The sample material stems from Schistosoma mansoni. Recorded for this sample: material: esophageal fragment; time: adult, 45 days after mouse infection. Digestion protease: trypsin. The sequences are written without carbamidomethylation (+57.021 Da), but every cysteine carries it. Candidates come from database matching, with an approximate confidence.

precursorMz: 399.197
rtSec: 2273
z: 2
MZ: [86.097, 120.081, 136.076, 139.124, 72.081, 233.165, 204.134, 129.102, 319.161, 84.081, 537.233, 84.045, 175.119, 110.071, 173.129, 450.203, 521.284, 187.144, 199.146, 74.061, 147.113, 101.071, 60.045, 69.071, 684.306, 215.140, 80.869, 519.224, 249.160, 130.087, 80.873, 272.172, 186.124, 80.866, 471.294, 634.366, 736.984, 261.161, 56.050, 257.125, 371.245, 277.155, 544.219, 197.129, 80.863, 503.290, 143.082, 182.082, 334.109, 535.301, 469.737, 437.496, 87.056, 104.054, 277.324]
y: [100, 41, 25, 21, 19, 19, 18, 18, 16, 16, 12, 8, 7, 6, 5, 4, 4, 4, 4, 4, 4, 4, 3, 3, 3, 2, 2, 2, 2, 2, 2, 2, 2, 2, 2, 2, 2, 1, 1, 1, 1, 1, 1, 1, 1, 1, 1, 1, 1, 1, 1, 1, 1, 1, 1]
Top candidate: FLM(+15.99)ADGK
Estimated confidence: 0.95
Mods: oxidation on M3; Chemical formula: C35H56N8O11S; Intensity explained: 61%; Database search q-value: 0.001; Protein: Rab GDP dissociation inhibitor (G4VC25); Location: 79-85; Organism: Schistosoma mansoni; Neutral mass: 796.379 Da; Residues whose order the peaks leave open: F1-L2, M3-A4
Explained peaks:
84.081: imm. K-NH3
86.097: imm. L/I
104.054: imm. M
120.081: imm. F
129.102: y1-H2O
130.087: y1-NH3
147.113: y1
186.124: y2-H2O
204.134: y2
233.165: a2
261.161: b2
319.161: y3
334.109: internal-M(+15.99)AD
519.224: y5-H2O
537.233: y5